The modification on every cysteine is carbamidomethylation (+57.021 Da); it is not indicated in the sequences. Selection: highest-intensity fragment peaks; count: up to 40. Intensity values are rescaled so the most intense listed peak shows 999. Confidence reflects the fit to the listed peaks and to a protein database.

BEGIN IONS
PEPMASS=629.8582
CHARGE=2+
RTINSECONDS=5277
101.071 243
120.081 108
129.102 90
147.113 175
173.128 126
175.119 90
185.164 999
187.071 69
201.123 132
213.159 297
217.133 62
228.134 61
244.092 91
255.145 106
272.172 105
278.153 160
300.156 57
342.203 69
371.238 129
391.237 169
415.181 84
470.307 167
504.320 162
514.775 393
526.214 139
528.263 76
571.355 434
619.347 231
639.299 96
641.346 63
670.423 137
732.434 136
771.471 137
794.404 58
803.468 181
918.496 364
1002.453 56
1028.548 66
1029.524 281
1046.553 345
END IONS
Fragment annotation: 101.071 imm Q; 129.102 y1-H2O+; 147.113 y1+; 185.164 a2+; 187.071 internal DA; 213.159 b2+; 228.134 internal VQ; 244.092 internal QD; 278.153 y2+; 300.156 internal DAL; 342.203 internal LDI; 391.237 y3+; 415.181 internal DALD; 504.320 y4+; 514.775 y9-H2O++; 619.347 y5+; 732.434 y6+; 803.468 y7+; 918.496 y8+; 1028.548 y9-H2O+; 1029.524 y9-NH3+; 1046.553 y9+
Matches:
* LVQDALDILMK | secure, 99%
Theoretical neutral mass: 1257.7003 Da
Precursor error: +1.3 ppm
Neutral mass: 1257.702 Da
Further peaks fit a co-eluting peptide: LGVTDWNTDITVTVVPR [z=3] - 175.119 y1+; 272.172 y2+; 371.238 y3+; 470.307 y4+; 571.355 y5+; 670.423 y6+; 771.471 y7+; 1002.453 b9+

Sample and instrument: Organism of origin: Marchantia polymorpha. The sample: run type: fraction series; material: thallus with rhizoids; pooled conditions: Tak-1, Tak-2, Mpfer-1, Mpmri-1; extract: strong cation exchange fractionation; fraction: SCX fraction 7. Digestion: trypsin. Peptides were fragmented with HCD and the spectra were recorded on Q Exactive Plus.